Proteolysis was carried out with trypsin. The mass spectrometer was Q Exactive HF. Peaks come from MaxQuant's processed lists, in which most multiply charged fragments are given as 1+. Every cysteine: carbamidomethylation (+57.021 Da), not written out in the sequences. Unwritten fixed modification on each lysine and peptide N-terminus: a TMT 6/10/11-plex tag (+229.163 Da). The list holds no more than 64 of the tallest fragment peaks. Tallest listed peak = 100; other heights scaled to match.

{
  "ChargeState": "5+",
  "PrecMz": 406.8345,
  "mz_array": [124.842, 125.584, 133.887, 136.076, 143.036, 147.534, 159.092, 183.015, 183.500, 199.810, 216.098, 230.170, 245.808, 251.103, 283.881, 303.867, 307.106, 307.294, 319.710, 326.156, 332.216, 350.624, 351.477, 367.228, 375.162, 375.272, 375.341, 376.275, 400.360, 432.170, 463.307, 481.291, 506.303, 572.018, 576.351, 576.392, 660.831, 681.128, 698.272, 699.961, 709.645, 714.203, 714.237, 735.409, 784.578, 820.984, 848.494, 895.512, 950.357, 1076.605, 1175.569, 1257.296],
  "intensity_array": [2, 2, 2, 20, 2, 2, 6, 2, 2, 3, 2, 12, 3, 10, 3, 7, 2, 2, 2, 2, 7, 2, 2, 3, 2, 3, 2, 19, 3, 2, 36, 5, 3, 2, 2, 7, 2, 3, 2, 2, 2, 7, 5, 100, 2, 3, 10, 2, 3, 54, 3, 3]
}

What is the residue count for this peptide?
A total of 13 residues.

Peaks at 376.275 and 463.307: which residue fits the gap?
They sit 87.032 apart, and that matches serine (S) (residue mass 87.032).

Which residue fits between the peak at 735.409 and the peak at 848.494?
A difference of 113.085 is observed; it matches leucine or isoleucine (L/I), residue mass 113.084.

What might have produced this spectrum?
HRPDLLDYSQLSK, very high, 99%

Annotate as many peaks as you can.
- 136.076: imm. Y
- 216.098: internal-SQ
- 230.170: intact tag
- 245.808: b4+++
- 251.103: internal-YS
- 367.228: b1+
- 376.275: y1+
- 463.307: y2+
- 481.291: b6++
- 506.303: b2-NH3+
- 576.392: y3+
- 735.409: b4+
- 848.494: b5+
- 1076.605: b7+

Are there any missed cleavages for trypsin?
None were missed.

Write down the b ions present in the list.
b1, b4, b5, b6 and b7.

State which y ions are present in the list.
y1, y2 and y3.